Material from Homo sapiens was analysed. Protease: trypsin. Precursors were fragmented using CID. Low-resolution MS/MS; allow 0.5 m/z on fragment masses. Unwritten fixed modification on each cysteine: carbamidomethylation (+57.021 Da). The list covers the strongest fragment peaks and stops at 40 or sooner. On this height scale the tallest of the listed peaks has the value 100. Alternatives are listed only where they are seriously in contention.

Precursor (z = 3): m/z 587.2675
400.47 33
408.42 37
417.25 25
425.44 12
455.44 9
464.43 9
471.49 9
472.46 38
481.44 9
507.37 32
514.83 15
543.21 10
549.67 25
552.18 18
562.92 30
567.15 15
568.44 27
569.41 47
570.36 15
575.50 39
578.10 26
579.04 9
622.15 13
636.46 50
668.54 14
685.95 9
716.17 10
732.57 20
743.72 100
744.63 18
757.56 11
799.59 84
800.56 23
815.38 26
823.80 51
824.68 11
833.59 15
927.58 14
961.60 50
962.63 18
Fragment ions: y7 799.59; y6 636.46; b8 961.60; b8-H2O++ 472.46; b7-H2O++ 408.42; y7++ 400.47; y5 507.37; b9++ 562.92; y7 13C 800.56; b6 732.57; b8 13C 962.63; y9++ 514.83; b7 833.59; y11++ 668.54; y8 927.58; b4 425.44; y12-H2O++ 716.17; b8++ 481.44; y8++ 464.43
Plausible peptides:
- DPVLCFTQYEESSGK [high]
Mods: only the fixed ones
Monoisotopic mass: 1758.7771 Da
Explained intensity: 50%
Backbone bonds with an ion: 6 of 14
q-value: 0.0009
Protein: Properdin (CFP, P27918)
Taxon: Homo sapiens
Residues the ladder does not order: D1-L4, C5-F6, E11-K15